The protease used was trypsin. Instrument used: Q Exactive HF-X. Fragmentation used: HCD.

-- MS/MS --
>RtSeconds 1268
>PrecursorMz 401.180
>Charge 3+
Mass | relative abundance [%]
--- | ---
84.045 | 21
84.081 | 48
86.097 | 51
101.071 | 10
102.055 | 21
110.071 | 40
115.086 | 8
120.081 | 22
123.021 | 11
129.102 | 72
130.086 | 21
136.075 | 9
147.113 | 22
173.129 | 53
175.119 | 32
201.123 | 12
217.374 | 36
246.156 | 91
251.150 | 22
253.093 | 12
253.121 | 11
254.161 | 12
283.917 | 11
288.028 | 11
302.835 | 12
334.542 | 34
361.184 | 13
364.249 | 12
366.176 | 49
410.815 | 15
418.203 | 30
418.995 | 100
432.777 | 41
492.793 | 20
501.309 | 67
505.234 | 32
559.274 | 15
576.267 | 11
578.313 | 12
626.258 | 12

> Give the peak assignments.
175.119 y1, 246.156 y2, 361.184 y3, 418.203 y4, 505.234 y5, 253.121 y5^2, 576.267 y6, 251.150 b2, 366.176 b3, 626.258 b5, 84.045 imm(E-H2O), 86.097 imm(L/I), 102.055 imm(E), 110.071 imm(H)

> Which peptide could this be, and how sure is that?
LHDMEASGDAR
Assignment confidence: almost certain, 99%

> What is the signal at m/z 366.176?
m/z 366.176 is identified as b3, representing the first 3 residues (LHD), charge 1+.

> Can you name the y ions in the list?
y1, y2, y3, y4, y5 and y6.